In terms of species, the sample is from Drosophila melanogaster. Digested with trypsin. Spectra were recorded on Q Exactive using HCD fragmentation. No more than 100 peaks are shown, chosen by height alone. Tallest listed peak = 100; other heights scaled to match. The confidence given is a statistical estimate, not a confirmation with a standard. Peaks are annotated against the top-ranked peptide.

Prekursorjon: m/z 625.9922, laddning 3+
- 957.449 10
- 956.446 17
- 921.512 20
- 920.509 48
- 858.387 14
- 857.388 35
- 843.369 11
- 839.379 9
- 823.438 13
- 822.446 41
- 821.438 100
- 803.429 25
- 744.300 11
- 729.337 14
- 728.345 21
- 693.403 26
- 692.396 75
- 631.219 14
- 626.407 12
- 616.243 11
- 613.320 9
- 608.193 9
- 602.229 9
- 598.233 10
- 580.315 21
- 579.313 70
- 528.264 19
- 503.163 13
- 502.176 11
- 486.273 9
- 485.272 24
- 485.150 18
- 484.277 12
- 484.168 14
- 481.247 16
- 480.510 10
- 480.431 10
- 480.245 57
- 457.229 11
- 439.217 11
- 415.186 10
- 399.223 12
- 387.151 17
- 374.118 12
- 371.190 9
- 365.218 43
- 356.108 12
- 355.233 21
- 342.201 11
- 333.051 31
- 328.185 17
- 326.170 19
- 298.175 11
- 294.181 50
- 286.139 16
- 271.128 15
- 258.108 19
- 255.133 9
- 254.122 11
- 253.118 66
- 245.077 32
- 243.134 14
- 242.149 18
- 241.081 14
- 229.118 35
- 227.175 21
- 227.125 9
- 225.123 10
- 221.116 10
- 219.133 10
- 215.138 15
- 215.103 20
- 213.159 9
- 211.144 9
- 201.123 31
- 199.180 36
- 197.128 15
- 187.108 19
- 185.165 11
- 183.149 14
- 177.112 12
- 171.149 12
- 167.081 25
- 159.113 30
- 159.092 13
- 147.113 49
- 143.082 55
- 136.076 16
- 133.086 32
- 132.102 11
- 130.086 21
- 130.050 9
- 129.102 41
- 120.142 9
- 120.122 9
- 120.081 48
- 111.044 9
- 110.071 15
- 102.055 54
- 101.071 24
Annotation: 147.113 -> y1 +K, 294.181 -> y2 +F, 365.218 -> y3 +A, 480.245 -> y4 +D, 579.313 -> y5 +V, 692.396 -> y6 +I, 821.438 -> y7 +E, 920.509 -> y8 +V, 227.175 -> b2 +IL, 355.233 -> b3 +Q, 484.277 -> b4 +E, 613.320 -> b5 +E, 728.345 -> b6 +D, 857.388 -> b7 +E, 129.102 -> y1-H2O, 130.086 -> y1-NH3, 803.429 -> y7-H2O, 839.379 -> b7-H2O, 199.180 -> a2, 286.139 -> VDA internal, 328.185 -> EVV internal, 342.201 -> VEI internal, 356.108 -> EED-H2O internal, 371.190 -> LQE internal, 374.118 -> EED internal, 387.151 -> QEE internal, 399.223 -> IVDA internal, 457.229 -> EVVE internal, 502.176 -> QEED internal, 503.163 -> EEDE internal, 101.071 -> immonium Q, 102.055 -> immonium E, 120.081 -> immonium F, 481.247 -> y4 iso1, 580.315 -> y5 iso1, 693.403 -> y6 iso1, 822.446 -> y7 iso1, 858.387 -> b7 iso1, 921.512 -> y8 iso1
Proposed peptide: ILQEEDEVVEIVDAFK [firm, 99%]
Elemental formula: C84H134N18O30 | Theoretical neutral mass: 1874.9513 Da | Mass error: +1.8 ppm | Matched intensity: 54% | Cleavages seen: 14 of 15 | Organism: Drosophila melanogaster | Observed mass: 1874.955 Da